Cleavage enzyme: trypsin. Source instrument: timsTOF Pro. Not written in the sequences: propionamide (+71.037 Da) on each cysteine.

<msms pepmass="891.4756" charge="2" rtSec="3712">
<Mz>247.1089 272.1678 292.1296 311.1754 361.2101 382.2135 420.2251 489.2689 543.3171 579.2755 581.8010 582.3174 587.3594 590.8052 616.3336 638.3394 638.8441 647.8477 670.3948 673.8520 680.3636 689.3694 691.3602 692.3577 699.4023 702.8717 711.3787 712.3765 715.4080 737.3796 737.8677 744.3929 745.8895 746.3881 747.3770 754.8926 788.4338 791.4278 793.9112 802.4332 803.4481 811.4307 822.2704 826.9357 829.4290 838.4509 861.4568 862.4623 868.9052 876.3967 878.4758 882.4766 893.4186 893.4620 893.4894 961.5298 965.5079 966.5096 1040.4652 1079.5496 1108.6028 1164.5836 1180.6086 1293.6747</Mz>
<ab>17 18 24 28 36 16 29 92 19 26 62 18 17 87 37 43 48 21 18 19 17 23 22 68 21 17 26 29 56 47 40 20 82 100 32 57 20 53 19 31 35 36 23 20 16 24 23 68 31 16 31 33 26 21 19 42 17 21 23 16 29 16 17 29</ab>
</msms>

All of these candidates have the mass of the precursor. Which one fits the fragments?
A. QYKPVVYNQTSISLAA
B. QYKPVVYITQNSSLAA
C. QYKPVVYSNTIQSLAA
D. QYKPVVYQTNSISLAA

C, that is, QYKPVVYSNTIQSLAA. The counts of b and y ions that match are 9 for A, 9 for B, 15 for C and 9 for D.

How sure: very strong, 99%
Ion assignments: 361.2101 is y4 | 489.2689 is y5 | 292.1296 is b2 | 420.2251 is b3 | 616.3336 is b5 | 715.4080 is b6 | 878.4758 is b7 | 965.5079 is b8 | 1079.5496 is b9 | 1180.6086 is b10 | 590.8052 is b10(2+) | 1293.6747 is b11 | 711.3787 is b12(2+) | 754.8926 is b13(2+) | 811.4307 is b14(2+) | 861.4568 is b7-NH3 | 581.8010 is b10-H2O(2+) | 638.3394 is b11-H2O(2+) | 638.8441 is b11-NH3(2+) | 702.8717 is b12-NH3(2+) | 745.8895 is b13-H2O(2+) | 746.3881 is b13-NH3(2+) | 802.4332 is b14-H2O(2+) | 838.4509 is b15-NH3(2+) | 882.4766 is prec-H2O(2+) | 966.5096 is b8 isotope